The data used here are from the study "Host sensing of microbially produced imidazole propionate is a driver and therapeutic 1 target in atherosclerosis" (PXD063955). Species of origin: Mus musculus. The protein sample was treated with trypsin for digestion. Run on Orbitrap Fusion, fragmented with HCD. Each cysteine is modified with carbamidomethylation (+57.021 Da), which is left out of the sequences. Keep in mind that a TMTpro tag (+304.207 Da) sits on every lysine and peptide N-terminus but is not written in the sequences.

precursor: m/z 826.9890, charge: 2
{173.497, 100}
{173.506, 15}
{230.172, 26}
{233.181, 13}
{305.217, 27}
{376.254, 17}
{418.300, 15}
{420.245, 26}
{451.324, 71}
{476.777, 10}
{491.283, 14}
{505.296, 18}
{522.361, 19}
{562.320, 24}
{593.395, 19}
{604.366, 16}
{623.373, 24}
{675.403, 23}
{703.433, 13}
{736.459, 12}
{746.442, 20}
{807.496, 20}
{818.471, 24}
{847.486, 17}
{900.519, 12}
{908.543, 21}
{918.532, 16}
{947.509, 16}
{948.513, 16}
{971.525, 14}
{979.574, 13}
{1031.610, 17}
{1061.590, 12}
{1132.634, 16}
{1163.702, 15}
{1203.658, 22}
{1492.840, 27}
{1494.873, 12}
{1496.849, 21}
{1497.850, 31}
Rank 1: AEVVDEIAAK (confidence 0.99)
Elemental formula: C61[13C]14H127N13[15N]4O23
Calculated mass: 1651.9642 Da
Precursor error: -0.4 ppm
Explained intensity: 32%
Bond coverage: 9 of 9
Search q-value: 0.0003
Precursor neutral mass: 1651.963 Da
Stretches of unproven order: none
Matched peaks: 305.22 (tag ion), 376.25 (b1), 451.32 (y1), 505.30 (b2), 522.36 (y2), 593.40 (y3), 604.37 (b3), 703.43 (b4), 818.47 (b5), 947.51 (b6), 948.51 (b6 isotope), 1031.61 (y7-H2O)
Likely co-fragmented peptide: DAALATALGDK, charge 2, m/z 827.49; its peaks: 491.28 (b2), 562.32 (b3), 623.37 (y3), 675.40 (b4), 736.46 (y4), 746.44 (b5), 807.50 (y5), 847.49 (b6), 908.54 (y6), 918.53 (b7), 1163.70 (y9), 1203.66 (b10)